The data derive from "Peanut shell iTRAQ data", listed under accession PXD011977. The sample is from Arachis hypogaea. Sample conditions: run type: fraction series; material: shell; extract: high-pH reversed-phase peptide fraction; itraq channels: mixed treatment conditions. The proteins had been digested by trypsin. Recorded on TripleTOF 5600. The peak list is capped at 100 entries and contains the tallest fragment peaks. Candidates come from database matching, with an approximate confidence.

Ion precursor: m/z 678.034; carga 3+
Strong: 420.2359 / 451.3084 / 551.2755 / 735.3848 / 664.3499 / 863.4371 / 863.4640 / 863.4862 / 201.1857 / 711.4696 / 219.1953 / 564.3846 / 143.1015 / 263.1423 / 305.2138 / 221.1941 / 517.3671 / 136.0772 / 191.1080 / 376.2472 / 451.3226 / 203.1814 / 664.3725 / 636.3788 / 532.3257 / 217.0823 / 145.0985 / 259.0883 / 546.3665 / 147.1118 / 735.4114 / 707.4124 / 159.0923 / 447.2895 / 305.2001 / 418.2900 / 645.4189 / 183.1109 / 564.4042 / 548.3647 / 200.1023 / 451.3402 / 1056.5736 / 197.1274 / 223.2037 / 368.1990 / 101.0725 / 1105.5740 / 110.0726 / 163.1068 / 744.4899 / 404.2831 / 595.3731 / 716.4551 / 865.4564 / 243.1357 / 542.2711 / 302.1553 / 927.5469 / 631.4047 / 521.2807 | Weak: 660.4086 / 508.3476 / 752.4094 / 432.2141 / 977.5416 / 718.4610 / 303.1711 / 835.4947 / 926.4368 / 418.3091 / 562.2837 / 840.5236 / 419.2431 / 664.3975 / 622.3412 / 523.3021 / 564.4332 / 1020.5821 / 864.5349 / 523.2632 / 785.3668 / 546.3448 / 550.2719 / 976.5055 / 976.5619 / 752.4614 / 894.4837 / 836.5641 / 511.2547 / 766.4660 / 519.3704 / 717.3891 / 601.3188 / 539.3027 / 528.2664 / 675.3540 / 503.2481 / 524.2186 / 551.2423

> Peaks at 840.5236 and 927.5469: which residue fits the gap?
The peaks are 87.0233 apart, matching serine (S) with residue mass 87.0320.

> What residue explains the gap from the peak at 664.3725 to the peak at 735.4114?
The gap comes to 71.0389. The residue that fits is alanine (A), residue mass 71.0371.

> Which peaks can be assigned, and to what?
| m/z | ion |
|---|---|
| 451.3226 | y1+ +K(+304.21) |
| 564.4042 | y2+ +L |
| 711.4696 | y3+ +F |
| 840.5236 | y4+ +E |
| 927.5469 | y5+ +S |
| 1056.5736 | y6+ +E |
| 420.2359 | b1+ +(+304.21)-D |
| 551.2755 | b2+ +M |
| 664.3725 | b3+ +L |
| 735.4114 | b4+ +A |
| 863.4640 | b5+ +Q |
| 976.5619 | b6+ +I |
| 1105.5740 | b7+ +E |
| 717.3891 | b4-H2O+ |
| 636.3788 | a3+ |
| 707.4124 | a4+ |
| 101.0725 | imm Q |
| 305.2138 | cleaved tag |

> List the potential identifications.
(+304.21)-DMLAQIESEFLK(+304.21)
Match confidence: very strong, 99%

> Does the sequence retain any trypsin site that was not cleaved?
Count: 0.

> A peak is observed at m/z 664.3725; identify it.
The identity of the m/z 664.3725 peak is b3+: the first 3 residues (DML), charge 1+.

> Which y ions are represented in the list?
y1, y2, y3, y4, y5 and y6.